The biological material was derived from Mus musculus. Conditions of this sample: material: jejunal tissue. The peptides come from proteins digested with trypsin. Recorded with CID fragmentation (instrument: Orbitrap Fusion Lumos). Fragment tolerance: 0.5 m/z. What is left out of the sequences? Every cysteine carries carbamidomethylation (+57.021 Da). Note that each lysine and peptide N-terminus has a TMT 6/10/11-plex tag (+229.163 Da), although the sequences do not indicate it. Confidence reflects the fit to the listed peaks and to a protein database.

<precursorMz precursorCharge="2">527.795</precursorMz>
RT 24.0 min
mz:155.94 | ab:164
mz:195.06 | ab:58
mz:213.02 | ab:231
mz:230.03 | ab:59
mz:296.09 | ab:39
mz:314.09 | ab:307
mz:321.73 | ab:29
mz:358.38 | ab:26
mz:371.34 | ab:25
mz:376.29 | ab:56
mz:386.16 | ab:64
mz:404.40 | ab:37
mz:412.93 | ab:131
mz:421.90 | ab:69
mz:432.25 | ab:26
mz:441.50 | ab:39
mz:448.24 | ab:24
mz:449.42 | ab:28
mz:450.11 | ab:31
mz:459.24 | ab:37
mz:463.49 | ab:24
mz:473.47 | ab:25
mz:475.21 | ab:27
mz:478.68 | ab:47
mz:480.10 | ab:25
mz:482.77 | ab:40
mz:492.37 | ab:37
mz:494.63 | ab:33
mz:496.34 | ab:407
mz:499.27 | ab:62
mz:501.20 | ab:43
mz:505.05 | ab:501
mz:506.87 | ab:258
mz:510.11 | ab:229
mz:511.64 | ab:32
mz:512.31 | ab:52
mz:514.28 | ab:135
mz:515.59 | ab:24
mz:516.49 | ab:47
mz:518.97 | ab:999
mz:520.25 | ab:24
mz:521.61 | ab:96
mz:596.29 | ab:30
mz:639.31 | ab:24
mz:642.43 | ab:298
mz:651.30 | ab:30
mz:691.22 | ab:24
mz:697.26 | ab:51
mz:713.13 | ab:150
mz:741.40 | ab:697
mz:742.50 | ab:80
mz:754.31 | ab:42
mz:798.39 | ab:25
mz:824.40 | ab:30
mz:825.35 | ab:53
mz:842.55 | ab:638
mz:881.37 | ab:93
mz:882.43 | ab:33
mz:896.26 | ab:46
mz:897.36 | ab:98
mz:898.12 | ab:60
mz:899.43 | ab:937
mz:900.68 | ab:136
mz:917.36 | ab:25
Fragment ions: 155.94 -> y1 | 195.06 -> y2-H2O | 213.02 -> y2 | 296.09 -> y3-H2O | 314.09 -> y3 | 386.16 -> b2 | 496.34 -> b3-H2O | 514.28 -> b3 | 518.97 -> precursor-H2O++ | 642.43 -> b4 | 651.30 -> y6-H2O | 741.40 -> b5 | 742.50 -> b5 M+1 | 824.40 -> b6-H2O | 825.35 -> b6-NH3 | 842.55 -> b6 | 881.37 -> b7-H2O | 899.43 -> b7
ID: GVQQVTGH
Estimated probability: 99%
Chemical formula: C42[13C]4H76N13[15N]O14
Matched intensity: 64%
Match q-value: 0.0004
Protein match: NADH dehydrogenase [ubiquinone] 1 alpha subcomplex subunit 12 (Ndufa12, Q7TMF3)
Location: 10-17
Specificity: one end was not made by the enzyme